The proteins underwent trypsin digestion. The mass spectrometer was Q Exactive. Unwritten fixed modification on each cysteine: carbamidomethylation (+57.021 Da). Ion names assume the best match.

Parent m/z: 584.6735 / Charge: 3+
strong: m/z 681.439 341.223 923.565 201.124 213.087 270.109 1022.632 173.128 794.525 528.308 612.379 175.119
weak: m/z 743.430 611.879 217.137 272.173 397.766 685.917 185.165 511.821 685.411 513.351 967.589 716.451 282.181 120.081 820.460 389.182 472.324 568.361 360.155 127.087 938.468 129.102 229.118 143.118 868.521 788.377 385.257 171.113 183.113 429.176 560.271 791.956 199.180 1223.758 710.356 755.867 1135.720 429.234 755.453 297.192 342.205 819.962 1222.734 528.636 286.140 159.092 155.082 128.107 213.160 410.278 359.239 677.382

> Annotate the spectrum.
ion	m/z
y(1)	175.119
y(2)	272.173
y(3)	385.257
y(4)	513.351
y(6)	681.439
y(6)++	341.223
y(7)	794.525
y(7)++	397.766
y(8)	923.565
y(9)	1022.632
y(9)++	511.821
y(10)	1135.720
y(10)++	568.361
y(11)++	611.879
y(12)++	685.411
y(15)++	819.962
b(2)	171.113
a(2)	143.118
internal-GP-CO	127.087
internal-GP	155.082
internal-SL-CO	173.128
internal-SL-H2O	183.113
internal-LV-CO	185.165
internal-SL	201.124
internal-PD	213.087
internal-LV	213.160
internal-VE	229.118
internal-GPD	270.109
internal-LPA	282.181
internal-PAK	297.192
internal-LVE	342.205
internal-PDF	360.155
internal-LPAK	410.278
internal-SLVE	429.234
internal-PDFSL	560.271
immonium F	120.081
y(11)++ isotope	612.379
y(12)++ isotope	685.917

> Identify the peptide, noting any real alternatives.
IGPDFSLVELPAKLPR - secure, 99%

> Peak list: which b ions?
b2.